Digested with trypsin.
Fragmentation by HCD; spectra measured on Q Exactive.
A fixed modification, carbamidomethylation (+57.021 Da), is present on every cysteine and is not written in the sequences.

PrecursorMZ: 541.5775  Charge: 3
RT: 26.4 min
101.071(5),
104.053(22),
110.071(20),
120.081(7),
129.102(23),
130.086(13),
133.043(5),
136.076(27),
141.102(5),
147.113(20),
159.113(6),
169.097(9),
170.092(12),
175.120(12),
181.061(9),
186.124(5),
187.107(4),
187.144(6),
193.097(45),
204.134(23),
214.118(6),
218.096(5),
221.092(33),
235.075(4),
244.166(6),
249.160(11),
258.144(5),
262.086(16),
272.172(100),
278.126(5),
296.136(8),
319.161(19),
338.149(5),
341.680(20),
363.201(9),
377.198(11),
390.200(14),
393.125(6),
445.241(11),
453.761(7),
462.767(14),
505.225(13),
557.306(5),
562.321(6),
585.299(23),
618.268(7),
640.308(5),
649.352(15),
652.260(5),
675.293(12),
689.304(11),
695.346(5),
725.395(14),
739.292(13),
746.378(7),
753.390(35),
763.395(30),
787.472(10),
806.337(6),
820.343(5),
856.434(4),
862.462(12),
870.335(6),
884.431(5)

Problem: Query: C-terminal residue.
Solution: Lysine, i.e. K.

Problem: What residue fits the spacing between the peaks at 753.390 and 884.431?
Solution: It works out to 131.041, which fits methionine (M) (residue mass 131.040).

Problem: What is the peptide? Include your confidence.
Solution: LGREEPAMSM[+15.9949]DAN[+0.9840]GK, 99%

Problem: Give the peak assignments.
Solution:
104.053  immonium M
129.102  y(1)-H2O
130.086  y(1)-NH3
147.113  y(1)
186.124  y(2)-H2O
187.107  y(2)-NH3
204.134  y(2)
319.161  y(3)
341.680  b(6)²⁺
377.198  b(7)²⁺
390.200  y(4)
505.225  y(5)
557.306  a(5)
585.299  b(5)
652.260  y(6)
675.293  y(7)-CH4SO
725.395  a(7)
739.292  y(7)
753.390  b(7)
806.337  y(8)-CH4SO
856.434  a(8)
870.335  y(8)
884.431  b(8)

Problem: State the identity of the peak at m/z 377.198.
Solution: m/z 377.198 = b(7)²⁺; the first 7 residues (LGREEPA), charge 2+.

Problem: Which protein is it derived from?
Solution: Coatomer subunit beta' (COPB2, P35606, Homo sapiens), residues 299 to 313; it is shared, with other genes numbering 1.

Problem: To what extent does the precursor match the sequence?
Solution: The mass error is +1.9 ppm, as the calculated m/z is 541.5765.

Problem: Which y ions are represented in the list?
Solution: y1, y2, y3, y4, y5, y6, y7 and y8.